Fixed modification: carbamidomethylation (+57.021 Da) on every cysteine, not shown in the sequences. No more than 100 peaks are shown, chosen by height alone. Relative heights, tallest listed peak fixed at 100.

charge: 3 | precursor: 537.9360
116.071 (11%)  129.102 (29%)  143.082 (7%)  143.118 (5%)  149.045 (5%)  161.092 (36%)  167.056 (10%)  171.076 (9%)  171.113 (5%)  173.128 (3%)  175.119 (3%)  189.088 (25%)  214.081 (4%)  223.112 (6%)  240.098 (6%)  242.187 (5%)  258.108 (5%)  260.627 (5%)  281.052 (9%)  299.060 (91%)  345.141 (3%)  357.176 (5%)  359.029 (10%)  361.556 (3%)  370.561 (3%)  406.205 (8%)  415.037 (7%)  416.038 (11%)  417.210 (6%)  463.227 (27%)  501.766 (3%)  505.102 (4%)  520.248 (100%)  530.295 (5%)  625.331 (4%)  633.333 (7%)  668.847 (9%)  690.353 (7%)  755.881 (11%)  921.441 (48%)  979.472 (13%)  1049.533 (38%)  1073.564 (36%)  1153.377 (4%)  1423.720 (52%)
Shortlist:
1. TSSSSIKGSSGLGGGSSR (confidence 99%)
Modifications: none
Precursor mass error: +0.1 ppm
Matched intensity: 61%
Backbone bonds with an ion: 12 of 17
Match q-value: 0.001
Neutral mass: 1610.786 Da
Identified fragments: y6 at 520.25 | y16 at 1423.72 | y11 at 921.44 | y12 at 1049.53 | a2 at 161.09 | y5 at 463.23 | b2 at 189.09 | b11 at 979.47 | y17^2 at 755.88 | b2-H2O at 171.08 | y15^2 at 668.85 | y4 at 406.21 | y7 at 633.33 | y8 at 690.35 | y5-H2O^2 at 223.11 | y6^2 at 260.63 | int GL at 171.11 | b3-H2O at 258.11 | int IK at 242.19 | int GL-CO at 143.12 | y14^2 at 625.33 | y1 at 175.12 | b4-H2O at 345.14

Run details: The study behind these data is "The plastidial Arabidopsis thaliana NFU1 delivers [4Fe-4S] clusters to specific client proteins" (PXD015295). The sample was obtained from Arabidopsis thaliana. Recorded for this sample: material: seedlings; time: 14 days; extract: anti-GFP co-immunoprecipitate. Peptides were produced with trypsin as the protease. The instrument in this experiment was Q Exactive. Charge deconvolution was applied to those fragments whose charge was readable.